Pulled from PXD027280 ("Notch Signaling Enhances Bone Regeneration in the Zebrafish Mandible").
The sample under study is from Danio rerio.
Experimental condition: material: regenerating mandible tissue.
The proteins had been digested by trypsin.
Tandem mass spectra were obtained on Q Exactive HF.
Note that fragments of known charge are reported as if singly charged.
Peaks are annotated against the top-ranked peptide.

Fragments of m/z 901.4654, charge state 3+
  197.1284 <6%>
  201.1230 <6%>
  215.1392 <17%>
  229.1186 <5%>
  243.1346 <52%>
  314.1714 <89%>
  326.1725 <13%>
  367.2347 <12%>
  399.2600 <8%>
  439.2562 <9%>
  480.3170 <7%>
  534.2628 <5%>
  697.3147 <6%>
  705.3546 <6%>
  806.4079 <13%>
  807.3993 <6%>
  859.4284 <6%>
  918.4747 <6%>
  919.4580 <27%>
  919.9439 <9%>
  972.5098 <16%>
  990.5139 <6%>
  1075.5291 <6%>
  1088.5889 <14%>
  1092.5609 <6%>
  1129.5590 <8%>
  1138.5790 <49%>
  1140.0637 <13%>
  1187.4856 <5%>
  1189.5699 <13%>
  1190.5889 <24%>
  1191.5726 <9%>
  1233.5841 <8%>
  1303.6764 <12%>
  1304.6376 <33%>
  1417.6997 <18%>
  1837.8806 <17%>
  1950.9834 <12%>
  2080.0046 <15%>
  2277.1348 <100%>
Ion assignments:
ion	m/z
int(PV)	197.1284
int(VE-CO)	201.1230
a2	215.1392
int(VE)	229.1186
b2	243.1346
b3	314.1714
int(PVE)	326.1725
int(LPVE)	439.2562
y14^2	806.4079
y16^2	919.4580
y9	1075.5291
y20-H2O^2	1129.5590
y20^2	1138.5790
y11	1233.5841
y12	1304.6376
y13	1417.6997
y16	1837.8806
y17	1950.9834
y18	2080.0046
ID: IEALPVELPEH(cam)IASASFETFAFAR (confidence 0.40)